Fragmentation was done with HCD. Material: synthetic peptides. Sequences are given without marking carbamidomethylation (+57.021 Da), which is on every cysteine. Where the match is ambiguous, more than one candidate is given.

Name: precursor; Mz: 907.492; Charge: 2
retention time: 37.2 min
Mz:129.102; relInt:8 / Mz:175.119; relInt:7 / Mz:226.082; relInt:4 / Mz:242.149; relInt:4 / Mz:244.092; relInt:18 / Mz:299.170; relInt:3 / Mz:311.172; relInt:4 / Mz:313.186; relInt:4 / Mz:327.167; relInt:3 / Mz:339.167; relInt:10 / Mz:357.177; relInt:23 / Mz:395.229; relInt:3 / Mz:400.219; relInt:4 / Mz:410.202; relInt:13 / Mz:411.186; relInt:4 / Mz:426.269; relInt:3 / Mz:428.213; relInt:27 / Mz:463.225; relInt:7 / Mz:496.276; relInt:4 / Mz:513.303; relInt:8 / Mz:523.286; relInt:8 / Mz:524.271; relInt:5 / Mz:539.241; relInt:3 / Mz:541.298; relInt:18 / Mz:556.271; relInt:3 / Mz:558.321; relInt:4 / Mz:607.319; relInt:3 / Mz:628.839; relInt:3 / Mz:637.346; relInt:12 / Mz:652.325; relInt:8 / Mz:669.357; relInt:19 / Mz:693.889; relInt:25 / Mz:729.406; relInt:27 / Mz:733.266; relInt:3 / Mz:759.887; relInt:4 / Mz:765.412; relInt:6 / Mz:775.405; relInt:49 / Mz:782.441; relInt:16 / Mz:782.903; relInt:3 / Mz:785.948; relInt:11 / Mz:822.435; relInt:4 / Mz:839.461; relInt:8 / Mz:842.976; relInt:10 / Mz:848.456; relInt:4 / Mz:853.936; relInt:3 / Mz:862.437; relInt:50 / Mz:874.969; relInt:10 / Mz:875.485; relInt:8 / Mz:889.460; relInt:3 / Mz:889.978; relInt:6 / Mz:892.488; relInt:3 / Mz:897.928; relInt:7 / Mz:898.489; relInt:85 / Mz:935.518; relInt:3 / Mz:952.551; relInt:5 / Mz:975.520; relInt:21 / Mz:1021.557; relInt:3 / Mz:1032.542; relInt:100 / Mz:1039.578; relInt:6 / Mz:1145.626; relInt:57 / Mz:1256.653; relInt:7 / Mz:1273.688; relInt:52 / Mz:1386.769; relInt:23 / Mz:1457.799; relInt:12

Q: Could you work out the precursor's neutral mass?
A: Neutral mass = 2 × (m/z − 1.00728) = 1812.969 Da.

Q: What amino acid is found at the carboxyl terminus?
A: R = arginine.

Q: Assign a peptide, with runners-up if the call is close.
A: ENIALQLGLSPSKNSSR
Reliability: almost certain, 99%

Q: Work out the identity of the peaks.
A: y10 = 1032.542, precursor-H2O^2 = 898.489, y11 = 1145.626, y12 = 1273.688, y8 = 862.437, y7 = 775.405, y14^2 = 729.406, b4 = 428.213, y13^2 = 693.889, b3 = 357.177, y13 = 1386.769, y9 = 975.520, b6 = 669.357, b5 = 541.298, b2 = 244.092, b7 = 782.441, b4-H2O = 410.202, y14 = 1457.799, y12^2 = 637.346, y15^2 = 785.948, b3-H2O = 339.167, y16^2 = 842.976, b8 = 839.461, a5 = 513.303, b6-NH3 = 652.325, b5-H2O = 523.286, y1 = 175.119, y4 = 463.225, y12-NH3 = 1256.653, b10 = 1039.578, b7-NH3 = 765.412, b5-NH3 = 524.271, b9 = 952.551, ALQ internal = 313.186, b2-H2O = 226.082, b8-NH3 = 822.435, b4-NH3 = 411.186, a4 = 400.219, LQ internal = 242.149, NIA internal = 299.170, IALQ internal = 426.269, b9-NH3 = 935.518, y12-NH3^2 = 628.839

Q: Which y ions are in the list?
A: y1, y4, y7, y8, y9, y10, y11, y12, y13, y14, y15 and y16.